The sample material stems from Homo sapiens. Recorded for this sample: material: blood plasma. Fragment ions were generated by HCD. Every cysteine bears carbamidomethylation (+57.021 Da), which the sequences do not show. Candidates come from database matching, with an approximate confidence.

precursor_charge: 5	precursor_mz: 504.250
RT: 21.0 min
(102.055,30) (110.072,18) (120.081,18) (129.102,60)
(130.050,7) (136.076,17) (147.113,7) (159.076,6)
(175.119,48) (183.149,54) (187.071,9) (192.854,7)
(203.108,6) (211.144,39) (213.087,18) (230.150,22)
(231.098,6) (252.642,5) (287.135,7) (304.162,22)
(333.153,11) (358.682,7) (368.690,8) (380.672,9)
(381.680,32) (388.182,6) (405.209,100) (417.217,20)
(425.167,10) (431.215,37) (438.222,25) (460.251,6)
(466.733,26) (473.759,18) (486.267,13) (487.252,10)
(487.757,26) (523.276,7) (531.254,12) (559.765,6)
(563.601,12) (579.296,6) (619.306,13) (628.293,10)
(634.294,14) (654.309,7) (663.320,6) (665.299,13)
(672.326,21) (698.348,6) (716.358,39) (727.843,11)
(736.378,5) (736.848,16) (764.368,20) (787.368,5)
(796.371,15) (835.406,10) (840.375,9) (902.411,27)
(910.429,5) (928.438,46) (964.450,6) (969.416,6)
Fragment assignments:
  102.055 imm(E)
  110.072 imm(H)
  159.076 int. SA
  175.119 y1
  183.149 a2
  187.071 int. EG
  203.108 y3²⁺
  211.144 b2
  213.087 int. PD
  230.150 int. TK
  231.098 int. ET
  252.642 y4²⁺
  287.135 y2-NH3
  304.162 y2
  358.682 y6²⁺
  388.182 y3-NH3
  405.209 y3
  425.167 int. PDPD
  438.222 b9²⁺
  486.267 y4-H2O
  487.252 y4-NH3
  487.757 b10²⁺
  523.276 b11²⁺
  579.296 y10²⁺
  619.306 y5
  663.320 y12-H2O²⁺
  672.326 y12²⁺
  698.348 y6-H2O
  716.358 y6
  727.843 y13-H2O²⁺
  736.848 y13²⁺
  835.406 b17-NH3²⁺
  910.429 y8-H2O
  928.438 y8
Suggested sequence: LPPTSAHGNVAEGETKPDPDVTER (0.99)
PTMs: none | Elemental formula: C106H169N31O40 | Monoisotopic mass: 2516.2143 Da | Bonds covered: 13 of 23 | Measured neutral mass: 2516.214 Da